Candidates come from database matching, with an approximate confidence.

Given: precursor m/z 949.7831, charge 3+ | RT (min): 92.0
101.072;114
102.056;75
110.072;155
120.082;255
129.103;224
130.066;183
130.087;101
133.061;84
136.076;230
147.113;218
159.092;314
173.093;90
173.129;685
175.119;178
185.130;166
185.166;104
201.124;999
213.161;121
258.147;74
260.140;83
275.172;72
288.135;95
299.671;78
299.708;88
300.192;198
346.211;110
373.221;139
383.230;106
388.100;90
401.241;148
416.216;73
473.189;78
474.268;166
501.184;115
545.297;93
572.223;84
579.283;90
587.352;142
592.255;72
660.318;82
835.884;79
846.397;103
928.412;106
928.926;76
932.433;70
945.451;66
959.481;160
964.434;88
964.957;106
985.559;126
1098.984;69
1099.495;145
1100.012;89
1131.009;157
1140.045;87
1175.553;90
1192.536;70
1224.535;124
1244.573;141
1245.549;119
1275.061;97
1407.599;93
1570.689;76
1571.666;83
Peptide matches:
- SLVTWGNYAWVYYHM[Oxidation]DQLEEAQK	99%
Formula: C131H183N31O39S; Theoretical neutral mass: 2846.3010 Da; Intensity explained: 52%; From protein: Interferon-induced protein with tetratricopeptide repeats 5 (IFIT5, Q13325); Species: Homo sapiens; Precursor neutral mass: 2846.327 Da; Residues whose order the peaks leave open: S1-L2, G6-A9, W10-V11, H14-E20
Annotated peaks:
| m/z | ion |
|---|---|
| 147.11 | y1 +K |
| 275.17 | y2 +Q |
| 346.21 | y3 +A |
| 1244.57 | y10 |
| 1570.69 | y12 +YY |
| 928.41 | y14^2 +WV |
| 1131.01 | y18^2 |
| 201.12 | b2 +SL |
| 300.19 | b3 +V |
| 401.24 | b4 +T |
| 129.10 | y1-18 |
| 130.09 | y1-17 |
| 258.15 | y2-17 |
| 383.23 | b4-18 |
| 173.13 | a2 |
| 185.17 | int. LV-28 |
| 213.16 | int. LV |
| 260.14 | int. TW-28 |
| 288.14 | int. TW |
| 101.07 | imm. Q |
| 102.06 | imm. E |
| 110.07 | imm. H |
| 136.08 | imm. Y |
| 159.09 | imm. W |

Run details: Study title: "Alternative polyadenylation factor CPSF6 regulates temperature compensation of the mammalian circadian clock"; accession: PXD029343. Derived from Homo sapiens. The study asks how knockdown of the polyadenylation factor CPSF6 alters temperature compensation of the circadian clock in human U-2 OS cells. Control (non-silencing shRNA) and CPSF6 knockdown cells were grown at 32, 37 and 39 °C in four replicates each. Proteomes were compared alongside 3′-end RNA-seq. Recorded for this sample: strain: U-2 OS; material: cells. Protease for the digest: trypsin. Setup: Q Exactive HF, HCD.